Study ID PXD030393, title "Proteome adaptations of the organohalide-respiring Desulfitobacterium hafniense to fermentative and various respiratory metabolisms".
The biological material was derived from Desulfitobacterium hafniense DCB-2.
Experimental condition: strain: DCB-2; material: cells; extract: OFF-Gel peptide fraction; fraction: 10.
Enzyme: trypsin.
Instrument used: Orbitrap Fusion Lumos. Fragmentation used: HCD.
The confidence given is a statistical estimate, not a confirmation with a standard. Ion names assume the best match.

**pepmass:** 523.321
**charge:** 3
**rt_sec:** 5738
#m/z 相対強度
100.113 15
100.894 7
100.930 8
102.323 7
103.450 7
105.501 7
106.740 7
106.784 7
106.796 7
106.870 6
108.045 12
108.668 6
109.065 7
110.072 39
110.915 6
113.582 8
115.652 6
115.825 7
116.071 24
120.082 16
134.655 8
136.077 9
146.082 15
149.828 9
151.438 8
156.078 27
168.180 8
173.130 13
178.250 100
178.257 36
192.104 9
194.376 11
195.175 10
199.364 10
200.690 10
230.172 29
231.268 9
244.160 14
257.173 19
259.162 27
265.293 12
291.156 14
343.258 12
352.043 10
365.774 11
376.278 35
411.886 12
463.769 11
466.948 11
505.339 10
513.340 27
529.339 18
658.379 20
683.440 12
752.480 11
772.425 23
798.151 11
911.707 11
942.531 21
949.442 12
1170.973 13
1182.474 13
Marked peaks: y(1) +K[+229.1629] (376.278), y(2) +H (513.340), y(2)^2 (257.173), y(4) +GL (683.440), b(1) +[+229.1629]-L (343.258), b(2) +W (529.339), b(3) +E (658.379), b(4) +N (772.425), b(6) +LG (942.531), imm H (110.072), intact tag (230.172)
Peptide call: [+229.1629]-LWENLGLHK[+229.1629] 99%
Modified residues: a TMT 6/10/11-plex tag on the N-terminus and a TMT 6/10/11-plex tag on K9
Molecular formula: C68[13C]8H120N16[15N]2O17
Share of listed intensity explained: 28%
Backbone bonds with an ion: 8 of 8
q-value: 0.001
Organism: Desulfitobacterium hafniense
Order not shown by the fragments: none